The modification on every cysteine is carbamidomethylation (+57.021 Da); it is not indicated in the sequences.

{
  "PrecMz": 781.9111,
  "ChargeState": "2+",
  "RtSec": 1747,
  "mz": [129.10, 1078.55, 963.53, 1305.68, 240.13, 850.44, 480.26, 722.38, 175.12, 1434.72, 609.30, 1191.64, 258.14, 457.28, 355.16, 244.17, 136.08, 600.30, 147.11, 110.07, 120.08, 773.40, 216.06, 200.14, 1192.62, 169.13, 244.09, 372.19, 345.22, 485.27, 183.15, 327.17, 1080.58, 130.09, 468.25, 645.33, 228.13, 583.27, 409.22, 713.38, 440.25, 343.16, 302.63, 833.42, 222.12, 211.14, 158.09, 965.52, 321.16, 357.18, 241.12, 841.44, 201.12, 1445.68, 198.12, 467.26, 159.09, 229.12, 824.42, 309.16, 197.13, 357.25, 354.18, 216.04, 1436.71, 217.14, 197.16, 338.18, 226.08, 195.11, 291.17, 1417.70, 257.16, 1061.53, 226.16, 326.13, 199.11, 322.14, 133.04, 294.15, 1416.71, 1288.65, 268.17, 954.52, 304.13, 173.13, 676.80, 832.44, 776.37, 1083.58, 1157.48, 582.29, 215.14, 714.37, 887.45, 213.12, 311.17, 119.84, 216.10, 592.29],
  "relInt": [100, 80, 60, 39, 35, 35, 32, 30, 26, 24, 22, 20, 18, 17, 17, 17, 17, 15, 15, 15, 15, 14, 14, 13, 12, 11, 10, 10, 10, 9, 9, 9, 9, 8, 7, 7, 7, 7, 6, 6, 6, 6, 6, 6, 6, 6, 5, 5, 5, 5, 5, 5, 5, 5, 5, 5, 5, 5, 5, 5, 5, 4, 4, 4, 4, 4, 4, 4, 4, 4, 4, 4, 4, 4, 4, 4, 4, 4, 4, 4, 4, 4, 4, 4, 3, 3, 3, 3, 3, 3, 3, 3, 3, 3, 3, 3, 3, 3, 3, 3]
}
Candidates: {"KENIDLQLEAAYR": "very strong, 99%"}
Formula: C68H111N19O23; Explained intensity: 63%; Bonds covered: 12 of 12; Protein's organism: Echinococcus multilocularis; Measured neutral mass: 1561.808 Da
Ions assigned: 1078.55: y9, 963.53: y8, 1305.68: y11, 240.13: b2-H2O, 850.44: y7, 480.26: y4, 722.38: y6, 175.12: y1, 1434.72: y12, 609.30: y5, 1191.64: y10, 258.14: b2, 457.28: a4, 355.16: b3-NH3, 136.08: imm(Y), 600.30: b5, 773.40: precursor-NH3^2, 200.14: int NI-CO, 244.09: int EN, 372.19: b3, 485.27: b4, 468.25: b4-NH3, 228.13: int NI, 583.27: b5-NH3, 409.22: y3, 713.38: b6, 343.16: int NID, 833.42: y7-NH3, 158.09: y1-NH3, 321.16: y2-NH3, 357.18: int ENI, 241.12: b2-NH3, 841.44: b7, 201.12: int ID-CO, 467.26: b4-H2O, 229.12: int ID, 824.42: b7-NH3, 354.18: b3-H2O, 338.18: y2, 226.08: int EN-H2O, 1417.70: y12-NH3, 1061.53: y9-NH3, 1416.71: y12-H2O, 1288.65: y11-NH3, 954.52: b8, 832.44: y7-H2O, 1083.58: b9, 582.29: b5-H2O, 216.10: int EN-CO

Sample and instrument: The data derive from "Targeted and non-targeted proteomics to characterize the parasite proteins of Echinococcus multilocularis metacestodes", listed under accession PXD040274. The biological source of the sample is Echinococcus multilocularis. Recorded for this sample: material: metacestode vesicle tissue; method: nanoLC C18, Q Exactive, data-dependent label-free. The digesting enzyme was trypsin. Ion dissociation was performed by HCD.